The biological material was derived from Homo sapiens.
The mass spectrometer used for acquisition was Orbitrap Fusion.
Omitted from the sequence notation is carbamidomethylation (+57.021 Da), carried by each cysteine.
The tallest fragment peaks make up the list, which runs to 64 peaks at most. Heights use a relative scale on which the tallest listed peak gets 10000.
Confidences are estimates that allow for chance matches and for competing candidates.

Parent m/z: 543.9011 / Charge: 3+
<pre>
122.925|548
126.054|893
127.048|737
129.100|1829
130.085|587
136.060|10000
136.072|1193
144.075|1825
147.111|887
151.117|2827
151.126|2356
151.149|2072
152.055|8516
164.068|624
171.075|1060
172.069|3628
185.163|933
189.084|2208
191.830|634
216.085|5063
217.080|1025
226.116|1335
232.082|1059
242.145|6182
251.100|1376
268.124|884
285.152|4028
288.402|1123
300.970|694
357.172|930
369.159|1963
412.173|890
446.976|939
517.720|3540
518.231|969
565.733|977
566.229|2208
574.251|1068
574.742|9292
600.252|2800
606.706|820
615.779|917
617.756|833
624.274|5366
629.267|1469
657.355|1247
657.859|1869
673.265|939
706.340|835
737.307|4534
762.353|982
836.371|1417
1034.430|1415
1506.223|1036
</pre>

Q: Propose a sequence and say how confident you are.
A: NGLVNS(+79.97)EVHNEDGR(+10.01)
How sure: 0.99

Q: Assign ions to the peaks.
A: a(2) 144.075 | b(2) 172.069 | y(2) 242.145 | b(3)-NH3 268.124 | b(3) 285.152 | y(3) 357.172 | y(6)(2+) 369.159 | y(9)-H3PO4(2+) 517.720 | y(9)-H3PO4(2+) M+1 518.231 | y(10)-H3PO4(2+) 574.742 | y(5) 600.252 | y(11)-H3PO4(2+) 624.274 | y(11)(2+) 673.265 | y(6) 737.307 | y(7) 836.371 | y(9)-H3PO4 1034.430

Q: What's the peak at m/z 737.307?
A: The peak at m/z 737.307 is y(6): the last 6 residues (HNEDGR), charge 1+.